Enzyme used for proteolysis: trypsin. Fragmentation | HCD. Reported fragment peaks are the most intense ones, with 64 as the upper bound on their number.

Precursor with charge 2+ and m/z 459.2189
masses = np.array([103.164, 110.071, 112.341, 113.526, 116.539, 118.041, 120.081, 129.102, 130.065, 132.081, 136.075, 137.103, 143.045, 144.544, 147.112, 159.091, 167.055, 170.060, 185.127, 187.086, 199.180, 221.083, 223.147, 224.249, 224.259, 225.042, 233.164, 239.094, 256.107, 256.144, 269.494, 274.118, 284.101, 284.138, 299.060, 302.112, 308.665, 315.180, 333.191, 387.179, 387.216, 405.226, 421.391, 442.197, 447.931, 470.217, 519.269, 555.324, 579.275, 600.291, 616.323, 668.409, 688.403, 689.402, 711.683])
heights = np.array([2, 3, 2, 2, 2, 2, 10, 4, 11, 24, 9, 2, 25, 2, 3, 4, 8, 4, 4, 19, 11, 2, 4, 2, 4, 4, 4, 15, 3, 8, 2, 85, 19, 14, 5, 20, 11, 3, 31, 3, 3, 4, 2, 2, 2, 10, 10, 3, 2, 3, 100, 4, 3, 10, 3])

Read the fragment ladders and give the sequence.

Charge 2+ and m/z 459.2189 put the neutral mass of the precursor at 916.423 Da.

For the y series, read from the C-terminus and start from water plus a proton (19.018):
y1 147.112: +128.094 = K
y2 333.191: +186.079 = W
y3 519.269: +186.078 = W
y4 616.323: +97.054 = P
The gap from the last y ion to the whole peptide (MH+) is 301.11, which corresponds to tentatively D + W, order unknown

What the steps support is <gap 301.11>PWWK; they leave the rest open.

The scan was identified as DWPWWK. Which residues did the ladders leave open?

- DW: calculated 301.106, observed 301.11
Total: 916.423 Da calculated, 916.423 Da from the precursor.

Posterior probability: 85%
Peak annotations:
129.102 → y1-H2O
147.112 → y1
159.091 → immonium W
256.144 → int(WP-CO)
274.118 → a2
284.101 → b2-H2O
284.138 → int(WP)
302.112 → b2
308.665 → y4^2+
315.180 → y2-H2O
333.191 → y2
470.217 → int(WPW)
519.269 → y3
616.323 → y4